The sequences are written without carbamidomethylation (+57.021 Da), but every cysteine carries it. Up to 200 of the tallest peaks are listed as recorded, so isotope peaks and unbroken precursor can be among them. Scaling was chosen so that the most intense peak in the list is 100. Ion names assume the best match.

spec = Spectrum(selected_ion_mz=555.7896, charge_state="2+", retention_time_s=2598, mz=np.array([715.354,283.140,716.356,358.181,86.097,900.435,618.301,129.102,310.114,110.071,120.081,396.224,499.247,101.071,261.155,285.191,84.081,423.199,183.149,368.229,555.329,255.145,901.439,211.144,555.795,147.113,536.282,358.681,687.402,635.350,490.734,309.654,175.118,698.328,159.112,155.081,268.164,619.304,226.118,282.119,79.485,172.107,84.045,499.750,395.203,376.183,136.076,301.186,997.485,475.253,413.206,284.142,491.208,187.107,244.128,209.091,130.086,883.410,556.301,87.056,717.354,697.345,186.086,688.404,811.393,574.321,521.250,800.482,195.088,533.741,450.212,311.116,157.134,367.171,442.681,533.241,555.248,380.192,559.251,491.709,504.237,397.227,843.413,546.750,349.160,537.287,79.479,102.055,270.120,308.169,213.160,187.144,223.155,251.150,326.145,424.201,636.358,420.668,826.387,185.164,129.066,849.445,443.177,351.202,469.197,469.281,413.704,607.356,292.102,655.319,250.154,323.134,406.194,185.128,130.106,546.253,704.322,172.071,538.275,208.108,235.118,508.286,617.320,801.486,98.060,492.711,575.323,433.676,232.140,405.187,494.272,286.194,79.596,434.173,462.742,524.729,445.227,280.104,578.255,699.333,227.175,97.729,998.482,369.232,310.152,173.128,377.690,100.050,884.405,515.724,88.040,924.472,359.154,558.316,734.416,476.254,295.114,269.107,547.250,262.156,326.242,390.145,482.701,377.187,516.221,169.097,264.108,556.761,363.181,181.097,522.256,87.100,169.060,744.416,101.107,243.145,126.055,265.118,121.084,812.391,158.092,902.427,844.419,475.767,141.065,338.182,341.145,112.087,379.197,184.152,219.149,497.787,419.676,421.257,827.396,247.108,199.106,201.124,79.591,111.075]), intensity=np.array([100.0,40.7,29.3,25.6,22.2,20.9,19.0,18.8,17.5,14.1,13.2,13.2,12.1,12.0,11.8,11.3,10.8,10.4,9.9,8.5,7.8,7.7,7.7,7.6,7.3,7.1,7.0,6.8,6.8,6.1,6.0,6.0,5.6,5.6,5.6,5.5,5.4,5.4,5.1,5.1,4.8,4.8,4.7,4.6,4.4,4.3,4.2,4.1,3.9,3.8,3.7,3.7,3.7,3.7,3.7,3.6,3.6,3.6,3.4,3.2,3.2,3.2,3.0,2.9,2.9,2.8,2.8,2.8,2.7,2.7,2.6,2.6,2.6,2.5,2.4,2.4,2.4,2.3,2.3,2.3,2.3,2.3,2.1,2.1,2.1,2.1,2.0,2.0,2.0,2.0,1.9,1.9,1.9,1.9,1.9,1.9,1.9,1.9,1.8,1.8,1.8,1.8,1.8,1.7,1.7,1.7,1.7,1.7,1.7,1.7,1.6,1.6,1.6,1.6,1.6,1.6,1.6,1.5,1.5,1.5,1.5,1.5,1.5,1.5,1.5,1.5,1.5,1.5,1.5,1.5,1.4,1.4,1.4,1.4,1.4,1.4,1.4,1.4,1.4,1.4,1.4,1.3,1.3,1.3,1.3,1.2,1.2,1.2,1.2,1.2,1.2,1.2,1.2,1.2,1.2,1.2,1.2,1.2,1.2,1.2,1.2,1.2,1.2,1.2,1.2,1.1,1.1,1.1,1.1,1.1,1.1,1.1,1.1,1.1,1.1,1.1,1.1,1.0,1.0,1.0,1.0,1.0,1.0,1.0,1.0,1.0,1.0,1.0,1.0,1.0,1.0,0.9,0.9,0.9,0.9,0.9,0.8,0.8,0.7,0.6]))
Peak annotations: y1 at 175.118, y2 at 232.140, y3 at 363.181, y4 at 450.212, y5 at 521.250, y6 at 618.301, y6++ at 309.654, y7 at 715.354, y7++ at 358.181, y8 at 843.413, y9 at 900.435, y10 at 997.485, y10++ at 499.247, b2 at 211.144, b3 at 268.164, b4 at 396.224, y1-NH3 at 158.092, y7-H2O at 697.345, y7-NH3 at 698.328, y8-NH3 at 826.387, y8-H2O++ at 413.206, y9-NH3 at 883.410, y10-NH3++ at 490.734, b3-H2O at 250.154, b4-NH3 at 379.197, a2 at 183.149, a4 at 368.229, int PG at 155.081, int PA at 169.097, int GQ at 186.086, int QP at 226.118, int PGQ at 283.140, int PGQP at 380.192, imm(Q-NH3) at 84.045, imm(L/I) at 86.097, imm(Q) at 101.071, imm(R-NH3) at 112.087, imm(L/I) M+1 at 87.100, a2 M+1 at 184.152, int PGQ M+1 at 284.142, y7++ M+1 at 358.681, a4 M+1 at 369.232, b4 M+1 at 397.227, y8-H2O++ M+1 at 413.704, y10++ M+1 at 499.750, y5 M+1 at 522.256, y6 M+1 at 619.304, y7-NH3 M+1 at 699.333, y7 M+1 at 716.356, y7 M+2 at 717.354, y8-NH3 M+1 at 827.396, y8 M+1 at 844.419, y9 M+1 at 901.439, y10 M+1 at 998.482
Proposed sequence: LPGQPPASMGR (0.99)
Modifications: none
Precursor mass error: -0.5 ppm
Share of listed intensity explained: 53%
Bonds covered: 10 of 10
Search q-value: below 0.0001
Source protein: Rab GDP dissociation inhibitor beta (Gdi2, Q61598)
Protein positions: 58-68
Taxon: Mus musculus
Neutral mass: 1109.565 Da
Probably co-isolated: SVIGHLHPHGG (2+), giving b2 at 187.107, y3 at 270.120, y4 at 367.171, b5 at 494.272, b6 at 607.356, b7 at 744.416, y8 at 811.393, y9 at 924.472

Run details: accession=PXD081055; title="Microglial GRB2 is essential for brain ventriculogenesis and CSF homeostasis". Taxon: Mus musculus. Conditions of this sample: material: whole brain; genotype: wild type (Grb2 fl/fl control). Digested with trypsin. Which instrument and fragmentation? Q Exactive Plus and HCD.